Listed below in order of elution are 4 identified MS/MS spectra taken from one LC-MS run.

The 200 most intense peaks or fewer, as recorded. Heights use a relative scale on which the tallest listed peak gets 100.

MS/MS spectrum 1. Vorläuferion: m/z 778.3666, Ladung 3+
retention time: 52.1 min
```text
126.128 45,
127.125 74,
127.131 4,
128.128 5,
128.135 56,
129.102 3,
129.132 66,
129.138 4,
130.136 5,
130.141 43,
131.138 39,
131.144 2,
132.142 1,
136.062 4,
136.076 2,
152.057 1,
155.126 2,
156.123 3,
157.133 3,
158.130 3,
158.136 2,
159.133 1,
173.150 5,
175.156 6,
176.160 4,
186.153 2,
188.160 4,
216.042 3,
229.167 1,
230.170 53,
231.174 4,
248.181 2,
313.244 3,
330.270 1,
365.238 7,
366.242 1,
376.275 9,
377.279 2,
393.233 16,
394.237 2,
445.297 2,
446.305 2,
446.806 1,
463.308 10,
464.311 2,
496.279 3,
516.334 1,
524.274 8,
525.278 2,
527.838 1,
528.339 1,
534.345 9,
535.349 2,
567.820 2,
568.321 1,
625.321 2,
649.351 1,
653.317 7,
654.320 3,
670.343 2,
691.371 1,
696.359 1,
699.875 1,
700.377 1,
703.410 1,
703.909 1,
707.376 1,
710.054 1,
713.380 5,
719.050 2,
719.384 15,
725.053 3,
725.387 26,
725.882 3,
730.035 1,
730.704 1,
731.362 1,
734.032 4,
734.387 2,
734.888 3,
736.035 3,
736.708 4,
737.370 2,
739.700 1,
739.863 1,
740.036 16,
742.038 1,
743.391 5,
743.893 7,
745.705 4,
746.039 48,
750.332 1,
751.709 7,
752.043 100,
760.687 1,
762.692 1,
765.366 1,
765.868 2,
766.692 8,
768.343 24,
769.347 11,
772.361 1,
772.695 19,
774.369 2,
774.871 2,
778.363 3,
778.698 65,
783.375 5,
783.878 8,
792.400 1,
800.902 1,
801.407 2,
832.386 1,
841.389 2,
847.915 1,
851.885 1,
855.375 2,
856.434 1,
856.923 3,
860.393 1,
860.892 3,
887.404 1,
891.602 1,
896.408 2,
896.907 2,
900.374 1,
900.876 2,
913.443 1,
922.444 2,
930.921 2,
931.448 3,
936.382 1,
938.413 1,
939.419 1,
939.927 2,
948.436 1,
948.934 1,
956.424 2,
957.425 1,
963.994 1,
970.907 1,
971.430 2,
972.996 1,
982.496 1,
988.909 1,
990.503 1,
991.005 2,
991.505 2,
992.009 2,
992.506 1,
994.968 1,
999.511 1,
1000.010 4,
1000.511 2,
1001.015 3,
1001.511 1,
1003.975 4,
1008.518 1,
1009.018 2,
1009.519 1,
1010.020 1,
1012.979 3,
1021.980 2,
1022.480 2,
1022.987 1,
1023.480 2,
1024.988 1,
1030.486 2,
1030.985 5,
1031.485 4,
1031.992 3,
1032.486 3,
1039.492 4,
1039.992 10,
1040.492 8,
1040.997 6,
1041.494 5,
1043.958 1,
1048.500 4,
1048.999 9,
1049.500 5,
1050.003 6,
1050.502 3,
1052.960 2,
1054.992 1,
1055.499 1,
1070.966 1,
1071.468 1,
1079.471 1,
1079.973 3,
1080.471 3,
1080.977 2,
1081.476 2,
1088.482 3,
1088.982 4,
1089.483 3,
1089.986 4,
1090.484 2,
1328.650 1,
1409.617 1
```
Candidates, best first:
#1 [TMT6plex]-YMEDSTY[Phospho]Y[Phospho]K[TMT6plex]ASK[TMT6plex] 90%
#2 [TMT6plex]-YMEDST[Phospho]YY[Phospho]K[TMT6plex]ASK[TMT6plex] 5%
Bonds covered: 11 of 11
Fragment assignments (best match):
126.128  reporter ion
127.125  reporter ion
127.131  reporter ion
128.128  reporter ion
128.135  reporter ion
129.132  reporter ion
129.138  reporter ion
130.136  reporter ion
130.141  reporter ion
131.138  reporter ion
131.144  reporter ion
132.142  reporter ion 13C
136.076  immonium Y
216.042  immonium Y(ph)
230.170  whole tag
231.174  whole tag 13C
365.238  a1
366.242  a1 13C
376.275  y1
377.279  y1 13C
393.233  b1
394.237  b1 13C
445.297  y2-H2O
446.305  y4++
446.806  y4++ 13C
463.308  y2
464.311  y2 13C
496.279  a2
516.334  y3-H2O
524.274  b2
525.278  b2 13C
534.345  y3
535.349  y3 13C
567.820  y5++
568.321  y5++ 13C
625.321  a3
653.317  b3
654.320  b3 13C
739.863  y7++
745.705  parent-H3PO4+++
750.332  b4-H2O
768.343  b4
769.347  b4 13C
772.361  parent-H2O+++
772.695  parent-NH3+++
774.369  y8-H2O++
774.871  y8-H2O++ 13C
778.363  parent+++
783.375  y8++
783.878  y8++ 13C
855.375  b5
891.602  y4
896.408  y10-H2O++
896.907  y10-H2O++ 13C
900.374  b9++
900.876  b9++ 13C
938.413  b6-H2O
939.419  b6-H2O 13C
956.424  b6
957.425  b6 13C

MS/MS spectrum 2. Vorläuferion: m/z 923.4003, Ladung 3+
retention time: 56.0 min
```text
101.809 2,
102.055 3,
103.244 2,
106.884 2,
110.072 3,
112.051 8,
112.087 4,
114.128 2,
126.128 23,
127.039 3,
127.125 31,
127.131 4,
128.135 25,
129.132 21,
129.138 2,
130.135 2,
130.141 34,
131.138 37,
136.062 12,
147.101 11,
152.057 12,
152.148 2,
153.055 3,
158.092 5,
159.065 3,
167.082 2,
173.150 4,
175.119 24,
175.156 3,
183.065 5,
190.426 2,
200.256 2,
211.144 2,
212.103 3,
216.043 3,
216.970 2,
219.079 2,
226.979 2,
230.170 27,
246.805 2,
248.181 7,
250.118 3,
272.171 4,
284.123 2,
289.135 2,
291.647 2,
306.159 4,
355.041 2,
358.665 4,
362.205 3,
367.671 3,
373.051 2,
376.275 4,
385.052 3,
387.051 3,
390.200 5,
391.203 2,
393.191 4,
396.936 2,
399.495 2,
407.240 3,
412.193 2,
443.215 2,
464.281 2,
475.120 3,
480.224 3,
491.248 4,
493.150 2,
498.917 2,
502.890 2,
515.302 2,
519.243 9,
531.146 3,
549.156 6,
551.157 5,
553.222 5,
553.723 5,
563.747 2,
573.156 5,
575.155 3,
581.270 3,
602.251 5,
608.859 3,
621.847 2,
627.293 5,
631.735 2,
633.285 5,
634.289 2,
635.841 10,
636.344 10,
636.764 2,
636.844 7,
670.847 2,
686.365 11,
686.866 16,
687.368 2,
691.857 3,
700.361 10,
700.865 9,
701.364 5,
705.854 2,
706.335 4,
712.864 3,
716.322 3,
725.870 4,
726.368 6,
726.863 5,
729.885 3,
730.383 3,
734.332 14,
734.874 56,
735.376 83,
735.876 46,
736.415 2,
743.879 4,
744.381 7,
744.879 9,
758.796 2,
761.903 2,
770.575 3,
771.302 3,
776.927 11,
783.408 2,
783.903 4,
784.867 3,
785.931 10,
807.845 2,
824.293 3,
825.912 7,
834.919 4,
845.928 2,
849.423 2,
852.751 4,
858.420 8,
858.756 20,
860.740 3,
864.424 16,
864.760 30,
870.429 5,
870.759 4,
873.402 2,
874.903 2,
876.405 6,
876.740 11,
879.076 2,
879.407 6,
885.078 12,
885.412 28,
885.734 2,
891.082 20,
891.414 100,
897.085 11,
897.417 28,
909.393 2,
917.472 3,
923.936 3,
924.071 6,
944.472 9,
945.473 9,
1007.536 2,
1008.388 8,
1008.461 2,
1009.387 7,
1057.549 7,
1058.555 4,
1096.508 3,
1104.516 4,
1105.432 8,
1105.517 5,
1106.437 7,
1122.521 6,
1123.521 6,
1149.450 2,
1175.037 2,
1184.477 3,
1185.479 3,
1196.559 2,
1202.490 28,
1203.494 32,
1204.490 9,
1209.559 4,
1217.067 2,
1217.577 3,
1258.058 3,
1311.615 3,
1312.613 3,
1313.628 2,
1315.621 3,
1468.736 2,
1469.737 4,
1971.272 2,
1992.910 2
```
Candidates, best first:
#1 [TMT6plex]-C[Carbamidomethyl]ENTPLIGRES[Phospho]PPPSY[Phospho]TSSMR 90%
Bonds covered: 17 of 20
Fragment assignments:
102.055  immonium E
112.087  immonium R-NH3
126.128  reporter ion
127.125  reporter ion
127.131  reporter ion
128.135  reporter ion
129.132  reporter ion
129.138  reporter ion
130.135  reporter ion
130.141  reporter ion
131.138  reporter ion
158.092  y1-NH3
175.119  y1
216.043  immonium Y(ph)
230.170  whole tag
289.135  y2-NH3
306.159  y2
362.205  a1
390.200  b1
391.203  b1 13C
393.191  y3
480.224  y4
491.248  a2
519.243  b2
553.222  y9++
553.723  y9++ 13C
581.270  y5
633.285  b3
634.289  b3 13C
635.841  b9++
636.344  b9++ 13C
636.844  b9++ 13C2
700.361  b10++
700.865  b10++ 13C
701.364  b10++ 13C2
706.335  a4
716.322  b4-H2O
734.332  b4
734.874  b11-H3PO4++
735.376  b11-H3PO4++ 13C
735.876  b11-H3PO4++ 13C2
824.293  y6
944.472  b6
945.473  b6 13C
1008.388  y8
1009.387  y8 13C
1057.549  b7
1058.555  b7 13C
1105.432  y9
1106.437  y9 13C
1184.477  y10-H2O
1185.479  y10-H2O 13C
1202.490  y10
1203.494  y10 13C
1204.490  y10 13C2
1468.736  b11-H3PO4
1469.737  b11-H3PO4 13C

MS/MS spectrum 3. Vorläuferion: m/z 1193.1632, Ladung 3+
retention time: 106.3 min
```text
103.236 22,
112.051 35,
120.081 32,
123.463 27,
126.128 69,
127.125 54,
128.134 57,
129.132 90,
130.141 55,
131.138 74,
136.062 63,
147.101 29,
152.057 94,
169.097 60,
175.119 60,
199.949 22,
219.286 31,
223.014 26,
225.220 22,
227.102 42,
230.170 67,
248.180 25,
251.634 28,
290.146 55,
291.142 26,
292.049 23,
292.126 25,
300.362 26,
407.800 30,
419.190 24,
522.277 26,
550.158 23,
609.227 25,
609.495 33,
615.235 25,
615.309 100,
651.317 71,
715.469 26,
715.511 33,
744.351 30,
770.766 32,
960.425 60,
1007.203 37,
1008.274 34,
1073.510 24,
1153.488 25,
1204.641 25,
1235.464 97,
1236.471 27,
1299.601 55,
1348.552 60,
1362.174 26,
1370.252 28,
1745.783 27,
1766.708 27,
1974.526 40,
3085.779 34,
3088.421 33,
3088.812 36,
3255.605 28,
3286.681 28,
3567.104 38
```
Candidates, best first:
#1 [TMT6plex]-YEEPEY[Phospho]DIPAFGFDS[Phospho]EPELSEEPVEDR 90%
Bonds covered: 12 of 26
Fragment assignments:
120.081  immonium F
126.128  reporter ion
127.125  reporter ion
128.134  reporter ion
129.132  reporter ion
130.141  reporter ion
131.138  reporter ion
175.119  y1
230.170  whole tag
290.146  y2
419.190  y3
522.277  b2
615.309  y5
651.317  b3
744.351  y6
960.425  y8
1073.510  y9
1235.464  b7
1236.471  b7 13C
1299.601  y11
1348.552  b8

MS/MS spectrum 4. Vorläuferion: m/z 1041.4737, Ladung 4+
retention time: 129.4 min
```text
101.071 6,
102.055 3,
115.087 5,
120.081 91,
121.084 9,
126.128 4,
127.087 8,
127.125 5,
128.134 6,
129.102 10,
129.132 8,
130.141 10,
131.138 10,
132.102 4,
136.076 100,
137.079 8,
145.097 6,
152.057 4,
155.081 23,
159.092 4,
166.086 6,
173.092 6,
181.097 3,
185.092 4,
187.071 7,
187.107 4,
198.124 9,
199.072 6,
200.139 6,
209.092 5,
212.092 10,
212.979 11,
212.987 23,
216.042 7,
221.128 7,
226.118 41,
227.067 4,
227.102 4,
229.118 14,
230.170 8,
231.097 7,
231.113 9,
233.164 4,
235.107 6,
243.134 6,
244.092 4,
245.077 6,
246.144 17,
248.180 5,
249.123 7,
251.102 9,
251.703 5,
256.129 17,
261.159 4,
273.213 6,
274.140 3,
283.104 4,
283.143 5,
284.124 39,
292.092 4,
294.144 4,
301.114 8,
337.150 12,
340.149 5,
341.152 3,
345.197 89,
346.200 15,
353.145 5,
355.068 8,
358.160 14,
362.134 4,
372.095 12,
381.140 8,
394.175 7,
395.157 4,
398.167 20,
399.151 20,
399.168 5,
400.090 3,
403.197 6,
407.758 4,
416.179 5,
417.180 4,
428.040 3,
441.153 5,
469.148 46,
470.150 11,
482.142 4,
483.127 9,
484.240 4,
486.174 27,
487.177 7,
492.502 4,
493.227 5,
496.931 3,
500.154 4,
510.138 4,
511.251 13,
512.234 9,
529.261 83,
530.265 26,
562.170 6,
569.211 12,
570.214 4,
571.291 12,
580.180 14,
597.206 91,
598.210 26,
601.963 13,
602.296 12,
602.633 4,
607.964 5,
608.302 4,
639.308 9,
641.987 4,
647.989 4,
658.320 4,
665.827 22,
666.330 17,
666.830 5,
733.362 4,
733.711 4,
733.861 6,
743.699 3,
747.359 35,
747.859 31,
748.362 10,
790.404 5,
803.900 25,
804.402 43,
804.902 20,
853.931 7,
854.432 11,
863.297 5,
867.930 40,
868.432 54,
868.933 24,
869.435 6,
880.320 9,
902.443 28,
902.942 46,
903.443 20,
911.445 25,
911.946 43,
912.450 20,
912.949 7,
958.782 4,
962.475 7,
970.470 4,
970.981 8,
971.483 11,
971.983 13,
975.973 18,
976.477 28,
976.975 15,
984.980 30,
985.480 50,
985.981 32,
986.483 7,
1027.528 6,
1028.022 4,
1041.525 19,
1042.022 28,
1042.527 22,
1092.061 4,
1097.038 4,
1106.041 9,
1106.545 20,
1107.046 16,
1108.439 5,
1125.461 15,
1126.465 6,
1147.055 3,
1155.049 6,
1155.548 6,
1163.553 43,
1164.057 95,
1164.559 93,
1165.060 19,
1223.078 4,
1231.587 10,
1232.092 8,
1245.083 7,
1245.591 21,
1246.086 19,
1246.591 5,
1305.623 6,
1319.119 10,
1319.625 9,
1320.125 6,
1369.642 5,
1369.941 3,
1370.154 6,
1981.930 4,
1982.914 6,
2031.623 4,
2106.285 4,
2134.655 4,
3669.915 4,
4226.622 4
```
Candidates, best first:
#1 [TMT6plex]-DPEERPTFEYLQSFLEDYFTATEPQY[Phospho]QPGENL 90%
Bonds covered: 15 of 31
Fragment assignments:
101.071  immonium Q
102.055  immonium E
120.081  immonium F
121.084  immonium F 13C
126.128  reporter ion
127.087  PG-CO internal
127.125  reporter ion
128.134  reporter ion
129.132  reporter ion
130.141  reporter ion
131.138  reporter ion
132.102  y1
136.076  immonium Y
137.079  immonium Y 13C
145.097  TA-CO internal
155.081  PG internal
173.092  TA internal
187.071  GE internal
198.124  PQ-CO internal
209.092  PE-H2O internal
216.042  immonium Y(ph)
221.128  TF-CO internal
226.118  PQ internal
227.067  ED-H2O internal
227.102  PE internal
229.118  y2-NH3
230.170  whole tag
231.097  TE internal
231.113  TF-H2O internal
233.164  FL-CO internal
235.107  SF internal
243.134  LE internal
244.092  EN internal
245.077  ED internal
246.144  y2
249.123  TF internal
256.129  TAT-H2O internal
261.159  FL internal
274.140  TAT internal
283.104  GEN-H2O internal
284.124  PGE internal
301.114  GEN internal
345.197  b1
346.200  b1 13C
358.160  y3-NH3
372.095  QY[Phospho] internal
398.167  PGEN internal
399.168  PGEN internal 13C
469.148  PQY[Phospho] internal
470.150  PQY[Phospho] internal 13C
500.154  QY[Phospho]Q internal
511.251  y5-H2O
512.234  y5-NH3
529.261  y5
530.265  y5 13C
571.291  b3
597.206  PQY[Phospho]Q internal
598.210  PQY[Phospho]Q internal 13C
639.308  y6-H2O
665.827  b9++
666.330  b9++ 13C
666.830  b9++ 13C2
747.359  b10++
747.859  b10++ 13C
748.362  b10++ 13C2
803.900  b11++
804.402  b11++ 13C
804.902  b11++ 13C2
867.930  b12++
868.432  b12++ 13C
868.933  b12++ 13C2
869.435  b12++ 13C3
902.443  b13-H2O++
902.942  b13-H2O++ 13C
903.443  b13-H2O++ 13C2
911.445  b13++
911.946  b13++ 13C
912.450  b13++ 13C2
912.949  b13++ 13C3
975.973  b14-H2O++
976.477  b14-H2O++ 13C
976.975  b14-H2O++ 13C2
984.980  b14++
985.480  b14++ 13C
985.981  b14++ 13C2
986.483  b14++ 13C3
1097.038  b16-H2O++
1106.041  b16++
1106.545  b16++ 13C
1107.046  b16++ 13C2
1108.439  y9-NH3
1125.461  y9
1126.465  y9 13C
1155.049  b17-NH3++
1155.548  b17-NH3++ 13C
1163.553  b17++
1164.057  b17++ 13C
1164.559  b17++ 13C2
1165.060  b17++ 13C3
1245.083  b18++
1245.591  b18++ 13C
1246.086  b18++ 13C2
1246.591  b18++ 13C3

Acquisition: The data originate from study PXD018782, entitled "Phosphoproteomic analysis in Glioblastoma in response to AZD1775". Sample: Homo sapiens. The sample: strain: patient-derived xenograft line GBM84; material: glioblastoma xenograft tumour tissue; health: glioblastoma; method: TMT6plex labelling. Protease for the digest: trypsin. Fragmentation: HCD.